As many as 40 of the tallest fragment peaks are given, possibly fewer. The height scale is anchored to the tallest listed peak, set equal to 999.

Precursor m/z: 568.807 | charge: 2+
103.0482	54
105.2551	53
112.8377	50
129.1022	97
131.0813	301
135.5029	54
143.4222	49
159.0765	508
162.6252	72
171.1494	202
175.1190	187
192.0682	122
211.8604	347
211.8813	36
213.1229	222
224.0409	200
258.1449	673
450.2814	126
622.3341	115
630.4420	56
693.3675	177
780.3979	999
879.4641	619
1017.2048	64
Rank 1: SAVVSAGDFKR, probability 99%
PTMs: none
Molecular formula: C49H81N15O16
Monoisotopic mass: 1135.5986 Da
Share of listed intensity explained: 69%
Source protein: Large ribosomal subunit protein bL35 (rpmI, P55874)
Organism: Bacillus subtilis
Observed mass: 1135.599 Da
Peak annotations:
103.0482	54 (none)
105.2551	53 (none)
112.8377	50 (none)
129.1022	97 (none)
131.0813	301 (a2)
135.5029	54 (none)
143.4222	49 (none)
159.0765	508 (b2)
162.6252	72 (none)
171.1494	202 (none)
175.1190	187 (y1)
192.0682	122 (none)
211.8604	347 (none)
211.8813	36 (none)
213.1229	222 (none)
224.0409	200 (none)
258.1449	673 (b3)
450.2814	126 (y3)
622.3341	115 (y5)
630.4420	56 (none)
693.3675	177 (y6)
780.3979	999 (y7)
879.4641	619 (y8)
1017.2048	64 (none)

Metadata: The analysed material came from Bacillus subtilis subsp. subtilis str. 168. The digest was prepared with trypsin. For these measurements the instrument was Q Exactive.